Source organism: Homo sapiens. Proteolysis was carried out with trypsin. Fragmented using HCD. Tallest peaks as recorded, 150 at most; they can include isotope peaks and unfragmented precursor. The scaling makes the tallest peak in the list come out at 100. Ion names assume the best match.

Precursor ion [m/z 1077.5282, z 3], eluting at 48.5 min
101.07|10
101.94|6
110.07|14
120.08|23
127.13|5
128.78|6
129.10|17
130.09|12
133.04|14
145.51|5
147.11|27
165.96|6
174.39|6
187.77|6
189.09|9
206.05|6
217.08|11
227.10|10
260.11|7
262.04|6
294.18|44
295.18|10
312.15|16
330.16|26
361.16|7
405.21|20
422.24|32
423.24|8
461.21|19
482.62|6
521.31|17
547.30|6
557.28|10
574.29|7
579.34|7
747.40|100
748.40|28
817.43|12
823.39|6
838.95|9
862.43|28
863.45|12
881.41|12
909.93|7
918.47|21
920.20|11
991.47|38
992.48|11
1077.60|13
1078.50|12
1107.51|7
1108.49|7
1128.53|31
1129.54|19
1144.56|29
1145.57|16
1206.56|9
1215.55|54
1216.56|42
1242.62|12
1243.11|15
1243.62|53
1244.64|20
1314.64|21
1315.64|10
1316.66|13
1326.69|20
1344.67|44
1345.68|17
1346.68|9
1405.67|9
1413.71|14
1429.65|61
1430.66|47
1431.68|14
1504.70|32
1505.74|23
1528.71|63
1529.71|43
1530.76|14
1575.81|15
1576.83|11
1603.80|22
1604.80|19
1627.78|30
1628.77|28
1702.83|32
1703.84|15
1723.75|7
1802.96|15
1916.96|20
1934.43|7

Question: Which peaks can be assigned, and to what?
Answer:
* 147.11 = y1 +K
* 294.18 = y2 +F
* 422.24 = y3 +Q
* 521.31 = y4 +V
* 747.40 = y6 +PE
* 862.43 = y7 +D
* 991.47 = y8 +E
* 1128.53 = y9 +H
* 1215.55 = y10 +S
* 1314.64 = y11 +V
* 1429.65 = y12 +D
* 1528.71 = y13 +V
* 1627.78 = y14 +V
* 217.08 = b2 +DT
* 330.16 = b3 +L
* 461.21 = b4 +M
* 574.29 = b5 +I
* 817.43 = b7 +SR
* 918.47 = b8 +T
* 1144.56 = b10 +PE
* 1243.62 = b11 +V
* 1344.67 = b12 +T
* 1504.70 = b13 +C[Carbamidomethyl]
* 1603.80 = b14 +V
* 1702.83 = b15 +V
* 1916.96 = b17 +VD
* 129.10 = y1-H2O
* 130.09 = y1-NH3
* 405.21 = y3-NH3
* 312.15 = b3-H2O
* 1326.69 = b12-H2O
* 189.09 = a2
* 227.10 = internal PE
* 260.11 = internal C[Carbamidomethyl]V
* 361.16 = internal VTC[Carbamidomethyl]
* 101.07 = imm. Q
* 110.07 = imm. H
* 120.08 = imm. F
* 133.04 = imm. C(cam)
* 295.18 = y2 M+1
* 423.24 = y3 M+1
* 748.40 = y6 M+1
* 1129.54 = y9 M+1
* 1145.57 = b10 M+1
* 1216.56 = y10 M+1
* 1315.64 = y11 M+1
* 1345.68 = b12 M+1
* 1346.68 = b12 M+2
* 1430.66 = y12 M+1
* 1529.71 = y13 M+1
* 1604.80 = b14 M+1
* 1703.84 = b15 M+1

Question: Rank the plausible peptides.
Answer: DTLMISRTPEVTC[Carbamidomethyl]VVVDVSHEDPEVQFK 99%

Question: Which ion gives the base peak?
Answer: The ion y6 accounts for m/z 747.40: the last 6 residues (PEVQFK), charge 1+.